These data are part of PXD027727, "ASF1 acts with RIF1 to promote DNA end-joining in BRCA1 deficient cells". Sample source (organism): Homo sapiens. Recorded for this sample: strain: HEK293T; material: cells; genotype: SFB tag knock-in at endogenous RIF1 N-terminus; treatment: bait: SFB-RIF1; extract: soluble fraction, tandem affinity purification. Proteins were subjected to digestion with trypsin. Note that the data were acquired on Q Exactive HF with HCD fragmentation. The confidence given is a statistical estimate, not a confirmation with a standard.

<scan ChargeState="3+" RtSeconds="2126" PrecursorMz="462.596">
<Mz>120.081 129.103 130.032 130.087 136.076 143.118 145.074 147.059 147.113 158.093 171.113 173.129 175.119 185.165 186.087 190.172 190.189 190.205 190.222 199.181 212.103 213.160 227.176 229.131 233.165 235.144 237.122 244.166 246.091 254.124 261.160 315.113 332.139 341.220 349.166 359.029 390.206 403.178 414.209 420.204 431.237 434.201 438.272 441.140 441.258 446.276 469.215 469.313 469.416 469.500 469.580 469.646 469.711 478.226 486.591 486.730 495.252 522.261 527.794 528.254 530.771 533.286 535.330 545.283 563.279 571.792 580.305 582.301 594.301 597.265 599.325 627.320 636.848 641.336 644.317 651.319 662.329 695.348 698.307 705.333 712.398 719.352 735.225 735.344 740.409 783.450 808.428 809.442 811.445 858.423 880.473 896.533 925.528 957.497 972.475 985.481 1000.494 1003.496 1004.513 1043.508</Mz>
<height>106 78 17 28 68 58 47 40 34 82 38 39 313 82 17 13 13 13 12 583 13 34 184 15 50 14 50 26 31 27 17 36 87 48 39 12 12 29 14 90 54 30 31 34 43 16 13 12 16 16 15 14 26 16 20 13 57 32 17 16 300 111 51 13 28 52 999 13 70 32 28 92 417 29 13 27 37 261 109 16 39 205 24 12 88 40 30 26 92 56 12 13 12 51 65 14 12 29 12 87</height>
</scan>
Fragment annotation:
internal VA-28: 143.118
y1-17: 158.093
internal VA: 171.113
y1: 175.119
internal LV-28: 185.165
internal AN: 186.087
a2: 199.181
internal LV: 213.160
b2: 227.176
internal AC[+71.0371]: 246.091
y2-17: 332.139
y2: 349.166
y3-17: 403.178
y3: 420.204
internal VANR: 441.258
y8^2: 495.252
y9-17^2: 522.261
y9^2: 530.771
y4: 533.286
y10-17^2: 571.792
y10^2: 580.305
y11^2: 636.848
y5-18: 644.317
y5: 662.329
y6: 719.352
y7-17: 858.423
y8-17: 972.475
y9-17: 1043.508
First choice: ILVANRGEIAC[+71.0371]R
Confidence: fairly confident, 90%
Runners-up: none close
Protein: Propionyl-CoA carboxylase alpha chain, mitochondrial (PCCA, P05165) | Position in protein: 66-77 | Taxon: Homo sapiens
Further peaks fit a co-eluting peptide: LLTYNAAR, 2+, precursor 461.26. Ions: y4 431.237, y5 594.301, y6 695.348, y7 808.428